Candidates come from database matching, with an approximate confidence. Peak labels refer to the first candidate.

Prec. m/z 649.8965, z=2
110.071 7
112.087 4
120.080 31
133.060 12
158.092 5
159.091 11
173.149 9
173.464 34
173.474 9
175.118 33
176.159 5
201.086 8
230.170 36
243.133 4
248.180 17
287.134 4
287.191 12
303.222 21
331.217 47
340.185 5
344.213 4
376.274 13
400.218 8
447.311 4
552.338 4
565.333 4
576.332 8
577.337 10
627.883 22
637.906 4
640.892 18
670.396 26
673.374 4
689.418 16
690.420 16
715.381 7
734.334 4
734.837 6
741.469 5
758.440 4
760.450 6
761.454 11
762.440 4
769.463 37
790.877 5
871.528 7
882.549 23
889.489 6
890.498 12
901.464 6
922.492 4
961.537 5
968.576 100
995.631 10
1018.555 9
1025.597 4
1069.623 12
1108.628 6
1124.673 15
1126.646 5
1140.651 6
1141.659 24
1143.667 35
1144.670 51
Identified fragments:
112.087,immonium R-NH3
158.092,y1-NH3
175.118,y1
230.170,tag ion
287.134,y2-NH3
303.222,a1
331.217,b1
340.185,int PLE
400.218,y3-NH3
552.338,int PLEVI
640.892,prec-H2O++
670.396,b4
741.469,a5
758.440,y6
769.463,b5
871.528,y7
882.549,b6
968.576,y8
995.631,b7
1124.673,b8
Leading candidate: (tmt)-TPLEVILER - 0.99
Formula: C56[13C]4H104N13[15N]O17; Theoretical neutral mass: 1297.7808 Da; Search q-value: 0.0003; Observed mass: 1297.778 Da

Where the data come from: The sample analysed here came from Thermochaetoides thermophila. The proteins underwent trypsin digestion. The measurements used Q Exactive Plus as the mass spectrometer and HCD for fragmentation.